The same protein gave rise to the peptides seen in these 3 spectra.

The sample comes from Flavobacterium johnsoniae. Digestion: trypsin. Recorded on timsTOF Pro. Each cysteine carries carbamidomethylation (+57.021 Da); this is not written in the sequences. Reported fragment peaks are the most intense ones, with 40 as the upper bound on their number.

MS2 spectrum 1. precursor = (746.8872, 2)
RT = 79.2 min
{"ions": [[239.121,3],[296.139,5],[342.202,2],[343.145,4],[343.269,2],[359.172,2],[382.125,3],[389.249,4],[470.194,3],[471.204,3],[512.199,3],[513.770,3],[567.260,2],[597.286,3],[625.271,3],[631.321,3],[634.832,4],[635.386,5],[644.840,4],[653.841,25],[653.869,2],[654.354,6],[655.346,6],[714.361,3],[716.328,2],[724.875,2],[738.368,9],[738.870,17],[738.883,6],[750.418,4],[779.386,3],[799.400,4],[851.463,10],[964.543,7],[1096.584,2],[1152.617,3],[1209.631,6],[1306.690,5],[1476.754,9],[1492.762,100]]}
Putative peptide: WPGGMLTN(deam)FVTIR
Match probability: 99%
Also possible: none in contention
Peak assignments:
389.25 y3
635.39 y5
750.42 y6
851.46 y7
964.54 y8
1152.62 y10
1209.63 y11
1306.69 y12
653.84 y12²⁺
644.84 y12-H2O²⁺
738.37 precursor-NH3²⁺
1492.76 precursor
343.15 int PGGM

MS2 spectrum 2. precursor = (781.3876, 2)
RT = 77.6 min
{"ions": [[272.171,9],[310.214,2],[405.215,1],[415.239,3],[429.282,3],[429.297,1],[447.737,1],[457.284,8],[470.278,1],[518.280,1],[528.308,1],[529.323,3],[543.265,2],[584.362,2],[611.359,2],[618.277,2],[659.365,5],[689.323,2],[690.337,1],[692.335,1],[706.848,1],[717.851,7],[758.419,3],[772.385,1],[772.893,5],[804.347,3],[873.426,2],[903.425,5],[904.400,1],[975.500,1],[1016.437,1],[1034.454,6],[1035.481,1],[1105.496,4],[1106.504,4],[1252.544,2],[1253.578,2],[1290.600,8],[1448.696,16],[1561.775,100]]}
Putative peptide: IPVFAMVDTNSDPR
Match probability: 99%
Also possible: none in contention
Peak assignments:
272.17 y2
689.32 y6
804.35 y7
903.43 y8
1034.45 y9
1105.50 y10
1252.54 y11
1448.70 y13
310.21 b3
457.28 b4
528.31 b5
659.37 b6
758.42 b7
1290.60 b12
1016.44 y9-H2O
618.28 y11-NH3²⁺
429.28 a4
772.39 precursor-H2O²⁺
1561.78 precursor
1106.50 y10 M+1

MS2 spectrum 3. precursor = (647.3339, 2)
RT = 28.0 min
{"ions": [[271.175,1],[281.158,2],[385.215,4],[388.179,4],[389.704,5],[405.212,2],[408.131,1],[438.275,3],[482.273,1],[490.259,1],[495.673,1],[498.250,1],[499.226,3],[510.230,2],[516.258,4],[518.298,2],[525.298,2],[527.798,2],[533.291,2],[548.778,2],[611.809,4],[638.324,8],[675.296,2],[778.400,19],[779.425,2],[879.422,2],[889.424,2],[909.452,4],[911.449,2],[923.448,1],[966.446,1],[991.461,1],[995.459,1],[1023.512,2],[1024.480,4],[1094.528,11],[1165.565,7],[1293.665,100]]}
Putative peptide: KAANMPYITER
Match probability: 99%
Also possible: none in contention
Peak assignments:
405.21 y3
518.30 y4
778.40 y6
389.70 y6²⁺
909.45 y7
1023.51 y8
1094.53 y9
1165.57 y10
271.18 b3
385.22 b4
516.26 b5
388.18 y3-NH3
498.25 b5-H2O
499.23 b5-NH3
638.32 precursor-H2O²⁺
1293.67 precursor

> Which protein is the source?
Small ribosomal subunit protein uS2 (rpsB, A5FJG9).

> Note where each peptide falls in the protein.
KAANMPYITER (86-96), WPGGMLTNFVTIR (97-109), IPVFAMVDTNSDPR (182-195).

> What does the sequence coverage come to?
38 of 254 residues, which is 15%.